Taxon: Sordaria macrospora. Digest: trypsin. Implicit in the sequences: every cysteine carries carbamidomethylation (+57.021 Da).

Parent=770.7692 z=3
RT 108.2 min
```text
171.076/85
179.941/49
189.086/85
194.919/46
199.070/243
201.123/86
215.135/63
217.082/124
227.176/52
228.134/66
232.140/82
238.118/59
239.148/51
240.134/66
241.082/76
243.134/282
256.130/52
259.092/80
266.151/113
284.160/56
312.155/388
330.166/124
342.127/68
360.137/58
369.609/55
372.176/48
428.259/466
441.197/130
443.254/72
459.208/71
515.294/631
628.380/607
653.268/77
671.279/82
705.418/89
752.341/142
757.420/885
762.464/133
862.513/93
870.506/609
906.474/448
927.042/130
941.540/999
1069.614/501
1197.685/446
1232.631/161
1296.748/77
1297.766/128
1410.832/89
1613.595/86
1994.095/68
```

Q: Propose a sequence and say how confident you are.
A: ESLEETVLLVQKALELSPVGR
Estimated probability: 99%
Close rivals: none close

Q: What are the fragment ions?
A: 189.086 = a2; 199.070 = b2-H2O; 201.123 = internal SL; 217.082 = b2; 227.176 = internal LL; 228.134 = internal VQ; 232.140 = y2; 241.082 = internal EE-H2O; 243.134 = internal LE; 259.092 = internal EE; 266.151 = internal SPV-H2O; 284.160 = internal SPV; 312.155 = b3-H2O; 330.166 = b3; 342.127 = internal EET-H2O; 360.137 = internal EET; 372.176 = internal LEE; 428.259 = y4; 441.197 = b4-H2O; 459.208 = b4; 515.294 = y5; 628.380 = y6; 671.279 = b6-H2O; 705.418 = y13++; 757.420 = y7; 870.506 = y8; 941.540 = y9; 1197.685 = y11; 1296.748 = y12

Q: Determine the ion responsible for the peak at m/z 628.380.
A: At m/z 628.380: y6, corresponding to the last 6 residues (LSPVGR), charge 1+.

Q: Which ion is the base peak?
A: That peak, m/z 941.540, is y9: the last 9 residues (ALELSPVGR), charge 1+.

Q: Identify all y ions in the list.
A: y2, y4, y5, y6, y7, y8, y9, y11, y12 and y13.

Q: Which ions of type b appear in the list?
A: b2, b3 and b4.